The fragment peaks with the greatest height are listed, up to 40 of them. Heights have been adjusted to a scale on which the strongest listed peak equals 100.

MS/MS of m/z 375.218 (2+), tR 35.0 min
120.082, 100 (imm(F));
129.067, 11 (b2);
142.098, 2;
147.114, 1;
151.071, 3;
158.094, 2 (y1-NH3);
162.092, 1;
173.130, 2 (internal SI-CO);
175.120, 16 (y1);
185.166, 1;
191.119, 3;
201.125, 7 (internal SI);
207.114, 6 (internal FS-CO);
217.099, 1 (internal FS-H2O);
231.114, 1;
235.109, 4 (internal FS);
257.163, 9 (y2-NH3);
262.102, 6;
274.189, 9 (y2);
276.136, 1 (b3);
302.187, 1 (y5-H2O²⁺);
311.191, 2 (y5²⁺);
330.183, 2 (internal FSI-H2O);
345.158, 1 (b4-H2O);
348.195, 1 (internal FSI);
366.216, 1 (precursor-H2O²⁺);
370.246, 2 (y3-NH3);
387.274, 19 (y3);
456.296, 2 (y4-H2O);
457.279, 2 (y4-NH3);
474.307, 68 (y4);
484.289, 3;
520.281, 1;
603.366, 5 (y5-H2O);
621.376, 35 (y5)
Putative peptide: GAFSIVR
Match confidence: confident
Modified residues: none
Elemental formula: C34H56N10O9
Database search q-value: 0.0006
Taxon: Trichoplusia ni
Precursor neutral mass: 748.421 Da
Order not fixed by the main ion series: G1-A2

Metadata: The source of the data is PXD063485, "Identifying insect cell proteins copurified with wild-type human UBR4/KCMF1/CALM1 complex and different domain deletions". The sample was sourced from Trichoplusia ni. Proteolytic enzyme: trypsin. Which instrument and fragmentation? Orbitrap Exploris 480 and HCD.